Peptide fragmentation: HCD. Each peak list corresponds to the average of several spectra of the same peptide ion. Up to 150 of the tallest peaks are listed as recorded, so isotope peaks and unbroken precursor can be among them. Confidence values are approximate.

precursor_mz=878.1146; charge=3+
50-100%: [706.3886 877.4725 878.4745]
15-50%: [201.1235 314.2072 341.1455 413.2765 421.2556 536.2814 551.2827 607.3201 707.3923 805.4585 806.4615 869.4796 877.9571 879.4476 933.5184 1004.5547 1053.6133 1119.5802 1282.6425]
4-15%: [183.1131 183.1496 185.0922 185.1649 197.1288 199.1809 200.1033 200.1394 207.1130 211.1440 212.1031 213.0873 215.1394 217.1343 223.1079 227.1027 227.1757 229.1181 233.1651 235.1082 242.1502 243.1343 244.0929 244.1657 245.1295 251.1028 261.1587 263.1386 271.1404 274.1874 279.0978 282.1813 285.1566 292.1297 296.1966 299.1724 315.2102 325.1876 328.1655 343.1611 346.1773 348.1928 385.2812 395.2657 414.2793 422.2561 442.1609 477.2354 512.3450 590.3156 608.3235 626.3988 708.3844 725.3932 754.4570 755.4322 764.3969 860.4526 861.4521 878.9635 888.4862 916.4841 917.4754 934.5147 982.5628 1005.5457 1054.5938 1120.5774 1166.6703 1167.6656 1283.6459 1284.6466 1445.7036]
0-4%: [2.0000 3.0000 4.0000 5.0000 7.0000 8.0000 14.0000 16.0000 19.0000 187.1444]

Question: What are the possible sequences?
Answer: TVLVVQDPFTSYYDAQVVADFVR
Est. probability: 0.99

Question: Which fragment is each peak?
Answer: {"183.1131": "b2-H2O", "185.0922": "internal-DP-CO", "200.1033": "internal-AQ", "201.1235": "b2", "213.0873": "internal-DP", "217.1343": "internal-PF-CO", "223.1079": "internal-SY-CO", "244.0929": "internal-QD", "245.1295": "internal-PF", "251.1028": "internal-SY", "274.1874": "y2", "279.0978": "internal-YD", "296.1966": "b3-H2O", "299.1724": "internal-AQV", "314.2072": "b3", "315.2102": "b3 iso1", "328.1655": "internal-PFT-H2O", "341.1455": "internal-QDP", "343.1611": "internal-VQD", "346.1773": "internal-PFT", "385.2812": "a4", "395.2657": "b4-H2O", "413.2765": "b4", "414.2793": "b4 iso1", "421.2556": "y3", "422.2561": "y3 iso1", "442.1609": "internal-YYD", "512.3450": "b5", "536.2814": "y4", "551.2827": "y10-H2O^2", "607.3201": "y5", "608.3235": "y5 iso1", "706.3886": "y6", "707.3923": "y6 iso1", "708.3844": "y6 iso2", "755.4322": "b7", "805.4585": "y7", "806.4615": "y7 iso1", "916.4841": "y8-NH3", "917.4754": "y8-NH3 iso1", "933.5184": "y8", "934.5147": "y8 iso1", "1004.5547": "y9", "1005.5457": "y9 iso1", "1119.5802": "y10", "1120.5774": "y10 iso1", "1282.6425": "y11", "1283.6459": "y11 iso1", "1284.6466": "y11 iso2", "1445.7036": "y12"}

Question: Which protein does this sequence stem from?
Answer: D-2-hydroxyglutarate dehydrogenase (ydiJ, P77748), residues 788 to 810.

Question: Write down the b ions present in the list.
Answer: b2, b3, b4, b5 and b7.

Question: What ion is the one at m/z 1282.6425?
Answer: Assignment for m/z 1282.6425: y11, i.e. the last 11 residues (YDAQVVADFVR), charge 1+.